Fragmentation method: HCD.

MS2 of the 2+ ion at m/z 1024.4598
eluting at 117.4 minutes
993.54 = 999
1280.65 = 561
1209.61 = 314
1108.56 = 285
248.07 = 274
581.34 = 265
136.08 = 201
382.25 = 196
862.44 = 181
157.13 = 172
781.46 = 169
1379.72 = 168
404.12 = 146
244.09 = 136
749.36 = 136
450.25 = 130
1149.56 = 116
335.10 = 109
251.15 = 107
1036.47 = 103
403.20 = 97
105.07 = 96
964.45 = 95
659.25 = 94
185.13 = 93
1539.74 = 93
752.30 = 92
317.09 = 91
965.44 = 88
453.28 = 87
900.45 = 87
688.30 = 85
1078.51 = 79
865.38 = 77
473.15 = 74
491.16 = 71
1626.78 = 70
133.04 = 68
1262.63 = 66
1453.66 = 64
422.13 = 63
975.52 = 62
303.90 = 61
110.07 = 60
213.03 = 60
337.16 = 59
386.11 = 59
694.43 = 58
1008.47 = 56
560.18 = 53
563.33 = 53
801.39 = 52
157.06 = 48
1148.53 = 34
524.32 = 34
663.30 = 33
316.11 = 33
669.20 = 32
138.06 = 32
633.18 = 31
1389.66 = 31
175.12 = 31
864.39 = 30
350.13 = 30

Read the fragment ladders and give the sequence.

The neutral mass is 2046.905 Da for the 2+ precursor at m/z 1024.4598.

y ladder, read from the C-terminal end, beginning with water plus a proton (19.018):
y? 382.25: +363.23 = residues not identified by this step
y? 453.28: +71.03 = A
y? 524.32: +71.04 = A
y? 581.34: +57.02 = G
y? 694.43: +113.09 = L/I
y? 781.46: +87.03 = S
y? 993.54: +212.08 = a gap that may be D + P (this step gives no order)
y? 1108.56: +115.02 = D
y? 1209.61: +101.05 = T
y? 1280.65: +71.04 = A
y? 1379.72: +99.07 = V
y? 1539.74: +160.02 = C(+57.02)
y? 1626.78: +87.04 = S
Final y -> MH+: 421.13 = residues not identified by this step

b series, reading in from the N-terminus, initial value a proton (1.007):
b2 248.07: +247.06 = a gap that may be C(+57.02) + S (this step gives no order)
b3 335.10: +87.03 = S
b4 422.13: +87.03 = S
b6 669.20: +247.07 = a gap that may be C(+57.02) + S (this step gives no order)

Result: (247.06 Da)SSSC(+57.02)VATD(212.08 Da)SLGAA(363.23 Da), incomplete where a mass is shown. I and L are not distinguished.

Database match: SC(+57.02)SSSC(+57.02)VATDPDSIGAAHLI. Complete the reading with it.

247.06 = SC(+57.02) (calculated 247.063)
212.08 = PD (calculated 212.080)
363.23 = HLI (calculated 363.227)
Total: 2046.899 Da calculated, 2046.905 Da from the precursor.

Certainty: 99%
Peak assignments:
ion	m/z
y3 +HLI	382.25
y4 +A	453.28
y5 +A	524.32
y6 +G	581.34
y7 +I	694.43
y8 +S	781.46
y10 +PD	993.54
y11 +D	1108.56
y12 +T	1209.61
y13 +A	1280.65
y14 +V	1379.72
y15 +C(+57.02)	1539.74
y16 +S	1626.78
b2 +SC(+57.02)	248.07
b3 +S	335.10
b4 +S	422.13
b6 +SC(+57.02)	669.20
y10-H2O	975.52
y13-H2O	1262.63
b3-H2O	317.09
b4-H2O	404.12
b5-H2O	491.16
internal-HL	251.15
internal-GAAH	337.16
imm. H	110.07
imm. C(cam)	133.04